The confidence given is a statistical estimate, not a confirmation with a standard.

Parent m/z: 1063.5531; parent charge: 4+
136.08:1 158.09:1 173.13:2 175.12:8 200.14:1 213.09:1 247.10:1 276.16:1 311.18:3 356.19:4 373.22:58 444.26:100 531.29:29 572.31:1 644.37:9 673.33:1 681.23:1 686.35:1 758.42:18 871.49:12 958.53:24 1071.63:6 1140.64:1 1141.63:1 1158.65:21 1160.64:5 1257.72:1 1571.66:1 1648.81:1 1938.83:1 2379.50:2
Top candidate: LPDFVNPVHYDLHVKPLLEEDTYTGTVSISINLSAPTR - probable, 90%
Modifications: none
Molecular formula: C193H300N48O60
Calculated mass: 4250.1899 Da
Error: -1.6 ppm
Matched intensity: 92%
Cleavages seen: 13 of 37
Protein's organism: Homo sapiens
Neutral mass: 4250.183 Da
Peak assignments:
444.26 y4
373.22 y3
531.29 y5
958.53 y9
1158.65 y11
758.42 y7
871.49 y8
644.37 y6
175.12 y1
356.19 y3-NH3
1257.72 y12
572.31 b5
686.35 b6
158.09 y1-NH3
1141.63 y11-NH3
136.08 immonium Y
1140.64 y11-H2O
276.16 y2
213.09 internal-PD

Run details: This one is from Homo sapiens. Protein cleavage by trypsin. The fragments were produced by HCD.